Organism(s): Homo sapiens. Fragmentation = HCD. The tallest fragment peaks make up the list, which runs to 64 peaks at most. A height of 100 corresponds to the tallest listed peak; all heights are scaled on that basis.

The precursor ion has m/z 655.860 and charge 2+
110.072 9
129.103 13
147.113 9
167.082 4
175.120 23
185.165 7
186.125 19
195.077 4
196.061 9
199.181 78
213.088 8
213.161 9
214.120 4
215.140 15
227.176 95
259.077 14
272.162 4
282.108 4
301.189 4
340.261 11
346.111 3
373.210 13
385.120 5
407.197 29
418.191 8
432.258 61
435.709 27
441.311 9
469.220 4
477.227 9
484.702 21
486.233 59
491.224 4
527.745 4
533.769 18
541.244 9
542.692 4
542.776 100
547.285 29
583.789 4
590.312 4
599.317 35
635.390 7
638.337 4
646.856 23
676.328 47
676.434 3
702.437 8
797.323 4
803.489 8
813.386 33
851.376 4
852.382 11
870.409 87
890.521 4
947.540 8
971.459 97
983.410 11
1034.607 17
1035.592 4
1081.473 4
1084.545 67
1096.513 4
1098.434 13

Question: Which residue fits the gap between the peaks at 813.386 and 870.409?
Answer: Peak-to-peak difference 57.023; matches glycine (G), residue mass 57.021.

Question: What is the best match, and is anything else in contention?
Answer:
1. LLLTGHEDGTVR: very high

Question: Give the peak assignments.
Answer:
Imm-H	110.07
y1	175.12
a2	199.18
int. LT	215.14
b2	227.18
int. LTG	272.16
b3	340.26
y7 2+	407.20
y4	432.26
y8 2+	435.71
b4	441.31
y9-H2O 2+	477.23
y9 2+	486.23
y10-H2O 2+	533.77
y10 2+	542.78
y5	547.29
y11-H2O 2+	590.31
y11 2+	599.32
b6	635.39
precursor-H2O 2+	646.86
y6	676.33
y7	813.39
y8	870.41
y9	971.46
y10	1084.55
Probable second peptide in the scan: EM[+15.9949]SGSTSELLIK, 2+, precursor 655.83. Ions: y1 147.11, y6 702.44, y7 803.49, y8 890.52, y9 947.54